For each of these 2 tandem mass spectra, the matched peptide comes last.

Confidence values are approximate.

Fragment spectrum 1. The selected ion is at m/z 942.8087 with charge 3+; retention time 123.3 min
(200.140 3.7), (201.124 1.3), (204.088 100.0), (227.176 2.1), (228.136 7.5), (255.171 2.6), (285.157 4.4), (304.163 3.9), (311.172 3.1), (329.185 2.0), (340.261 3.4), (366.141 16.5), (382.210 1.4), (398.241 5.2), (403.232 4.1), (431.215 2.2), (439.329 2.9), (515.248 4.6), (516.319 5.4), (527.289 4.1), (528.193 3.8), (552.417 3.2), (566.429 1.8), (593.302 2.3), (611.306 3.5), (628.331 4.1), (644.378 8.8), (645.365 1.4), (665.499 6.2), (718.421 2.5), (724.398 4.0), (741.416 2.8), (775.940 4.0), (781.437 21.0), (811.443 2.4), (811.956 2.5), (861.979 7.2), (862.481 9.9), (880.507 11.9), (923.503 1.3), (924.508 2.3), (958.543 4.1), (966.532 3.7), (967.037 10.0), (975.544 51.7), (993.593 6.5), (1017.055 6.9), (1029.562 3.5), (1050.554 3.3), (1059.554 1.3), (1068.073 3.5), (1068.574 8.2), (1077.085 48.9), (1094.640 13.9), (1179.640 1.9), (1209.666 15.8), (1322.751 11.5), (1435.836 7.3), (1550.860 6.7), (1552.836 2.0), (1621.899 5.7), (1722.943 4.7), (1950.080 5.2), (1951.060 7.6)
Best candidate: NLTADLLDTLVHQLVER with an N-glycan of about 876 Da, composition not settled
Est. probability: 90%
Other possibilities: none
Observed mass: 2825.404 Da
Ions assigned: y2 at 304.163, y3 at 403.232, y4 at 516.319, y5 at 644.378, y6 at 781.437, y7 at 880.507, y8 at 993.593, y9 at 1094.640, y10 at 1209.666, y11 at 1322.751, y12 at 1435.836, y12++ at 718.421, y13 at 1550.860, y13++ at 775.940, y14 at 1621.899, y15 at 1722.943, y15++ at 861.979, b2 at 228.136, b3 at 329.185, b5 at 515.248, b6 at 628.331, b7 at 741.416, b3-H2O at 311.172, b4-H2O at 382.210, b6-NH3 at 611.306, b7-NH3 at 724.398, a2 at 200.140, HexNAc at 204.088, HexHexNAc at 366.141, Hex2HexNAc at 528.193, Y0++ at 975.544, Y1++ at 1077.085, Y0 at 1950.080, int. LL at 227.176, y15++ iso1 at 862.481

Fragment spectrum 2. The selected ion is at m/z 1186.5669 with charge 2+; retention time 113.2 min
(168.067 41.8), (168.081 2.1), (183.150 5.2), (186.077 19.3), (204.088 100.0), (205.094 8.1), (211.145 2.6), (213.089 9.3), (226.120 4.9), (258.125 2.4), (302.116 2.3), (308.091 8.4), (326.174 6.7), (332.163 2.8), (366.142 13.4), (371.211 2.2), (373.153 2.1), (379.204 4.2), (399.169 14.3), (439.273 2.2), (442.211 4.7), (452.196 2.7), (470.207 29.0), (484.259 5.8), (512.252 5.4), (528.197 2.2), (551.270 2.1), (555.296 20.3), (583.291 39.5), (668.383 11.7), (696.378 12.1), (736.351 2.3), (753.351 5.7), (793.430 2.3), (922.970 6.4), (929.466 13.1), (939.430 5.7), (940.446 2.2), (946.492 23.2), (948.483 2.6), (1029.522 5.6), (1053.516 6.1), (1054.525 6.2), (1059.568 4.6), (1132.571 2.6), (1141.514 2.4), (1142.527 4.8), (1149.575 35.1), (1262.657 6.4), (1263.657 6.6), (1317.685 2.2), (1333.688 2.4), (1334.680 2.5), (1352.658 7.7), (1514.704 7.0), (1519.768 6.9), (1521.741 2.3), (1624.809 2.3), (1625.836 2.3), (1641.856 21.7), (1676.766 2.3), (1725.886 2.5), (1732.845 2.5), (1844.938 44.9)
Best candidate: IPDWALPLWGN(HexNAc2Hex2)MTK
Est. probability: 90%
Other possibilities: none
Theoretical neutral mass: 2371.1029 Da
Error: +6.9 ppm
Observed mass: 2371.119 Da
Ions assigned: y3 at 379.204, y6 at 736.351, y8 at 946.492, y9 at 1059.568, b2 at 211.145, b3 at 326.174, b4 at 512.252, b5 at 583.291, b6 at 696.378, b7 at 793.430, b11 at 1263.657, y8-NH3 at 929.466, a2 at 183.150, a4 at 484.259, a5 at 555.296, a6 at 668.383, HexNAc-2H2O at 168.067, HexNAc-H2O at 186.077, HexNAc at 204.088, HexHexNAc at 366.142, Hex2HexNAc at 528.197, Y1++ at 922.970, Y0 at 1641.856, Y1 at 1844.938, int. PD at 213.089, int. WA at 258.125, int. DW at 302.116, int. WAL at 371.211, int. DWA at 373.153, int. PDW at 399.169, int. PDWA at 470.207

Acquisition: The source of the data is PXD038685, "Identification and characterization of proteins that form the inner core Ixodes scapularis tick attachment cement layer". The study covers Ixodes scapularis and Oryctolagus cuniculus. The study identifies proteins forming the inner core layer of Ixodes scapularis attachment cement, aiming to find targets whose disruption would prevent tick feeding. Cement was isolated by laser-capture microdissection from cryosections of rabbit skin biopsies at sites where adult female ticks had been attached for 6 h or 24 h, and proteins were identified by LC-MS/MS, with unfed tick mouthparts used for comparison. Sample details: extract: urea protein extract, trypsin digest. Digest: trypsin. The peptides were measured on Q Exactive HF.